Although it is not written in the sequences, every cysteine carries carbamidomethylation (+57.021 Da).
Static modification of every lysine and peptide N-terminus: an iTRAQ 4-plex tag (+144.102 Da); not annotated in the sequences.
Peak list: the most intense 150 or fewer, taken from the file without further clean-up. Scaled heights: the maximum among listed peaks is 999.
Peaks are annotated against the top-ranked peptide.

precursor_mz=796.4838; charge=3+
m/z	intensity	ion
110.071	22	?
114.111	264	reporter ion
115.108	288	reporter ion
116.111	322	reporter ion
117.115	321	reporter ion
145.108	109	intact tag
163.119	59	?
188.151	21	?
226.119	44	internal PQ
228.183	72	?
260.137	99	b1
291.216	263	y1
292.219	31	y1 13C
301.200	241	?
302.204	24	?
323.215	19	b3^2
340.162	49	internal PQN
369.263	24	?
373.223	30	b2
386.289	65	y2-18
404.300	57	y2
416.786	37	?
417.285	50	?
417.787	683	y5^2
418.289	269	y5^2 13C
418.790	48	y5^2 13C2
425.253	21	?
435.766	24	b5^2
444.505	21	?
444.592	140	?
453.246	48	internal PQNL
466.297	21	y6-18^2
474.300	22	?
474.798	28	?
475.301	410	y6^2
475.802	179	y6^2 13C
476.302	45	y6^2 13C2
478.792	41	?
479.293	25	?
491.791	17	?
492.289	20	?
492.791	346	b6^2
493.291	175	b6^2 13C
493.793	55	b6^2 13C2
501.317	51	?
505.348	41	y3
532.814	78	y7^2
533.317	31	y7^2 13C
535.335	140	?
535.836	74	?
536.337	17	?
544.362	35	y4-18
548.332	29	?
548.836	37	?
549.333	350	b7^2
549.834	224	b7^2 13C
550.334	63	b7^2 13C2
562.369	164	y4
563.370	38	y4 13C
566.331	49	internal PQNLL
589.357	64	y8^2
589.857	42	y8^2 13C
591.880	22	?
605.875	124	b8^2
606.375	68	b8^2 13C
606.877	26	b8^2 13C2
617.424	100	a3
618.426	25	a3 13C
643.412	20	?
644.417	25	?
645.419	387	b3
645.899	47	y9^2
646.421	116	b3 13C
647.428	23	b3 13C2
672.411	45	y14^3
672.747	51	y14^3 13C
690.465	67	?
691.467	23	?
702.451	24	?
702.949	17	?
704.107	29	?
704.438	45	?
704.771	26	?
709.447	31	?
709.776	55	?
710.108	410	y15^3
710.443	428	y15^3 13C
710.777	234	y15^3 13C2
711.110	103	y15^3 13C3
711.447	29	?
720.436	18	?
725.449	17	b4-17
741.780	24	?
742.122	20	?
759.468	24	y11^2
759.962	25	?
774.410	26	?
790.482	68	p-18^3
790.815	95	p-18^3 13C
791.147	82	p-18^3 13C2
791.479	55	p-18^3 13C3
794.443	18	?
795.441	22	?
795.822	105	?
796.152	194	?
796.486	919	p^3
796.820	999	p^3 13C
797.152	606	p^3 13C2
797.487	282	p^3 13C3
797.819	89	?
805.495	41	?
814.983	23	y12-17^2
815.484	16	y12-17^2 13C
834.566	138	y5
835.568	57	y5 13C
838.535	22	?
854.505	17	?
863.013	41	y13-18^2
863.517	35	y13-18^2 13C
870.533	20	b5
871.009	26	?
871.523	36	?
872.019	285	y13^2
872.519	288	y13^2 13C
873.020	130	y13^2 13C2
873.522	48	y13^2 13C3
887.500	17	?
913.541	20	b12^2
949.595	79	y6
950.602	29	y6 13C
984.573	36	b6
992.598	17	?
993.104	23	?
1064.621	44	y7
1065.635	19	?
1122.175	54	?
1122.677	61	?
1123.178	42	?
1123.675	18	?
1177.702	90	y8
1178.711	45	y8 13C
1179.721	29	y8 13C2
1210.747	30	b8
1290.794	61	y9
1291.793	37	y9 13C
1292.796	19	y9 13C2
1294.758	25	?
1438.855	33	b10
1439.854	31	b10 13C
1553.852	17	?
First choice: DLKPQNLLIDDKGTIK
How sure: 99%
Other contenders: nothing close
PTMs: only the fixed ones; Calculated monoisotopic mass: 2386.4283 Da; Error: +0.5 ppm; Bond coverage: 14 of 15; Protein: Cyclin-dependent kinase 1 (CDK1, P06493); Protein's organism: Homo sapiens; Order not shown by the fragments: P4-Q5

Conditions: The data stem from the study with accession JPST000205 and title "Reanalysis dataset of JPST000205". Sample species: Homo sapiens. Sample details: strain: HCT116; material: cells; health: colorectal cancer; itraq mix: metastatic clone (116, 117) vs non-metastatic parent clone (114, 115). Enzyme used for proteolysis: trypsin. The spectra were recorded on LTQ Orbitrap Velos.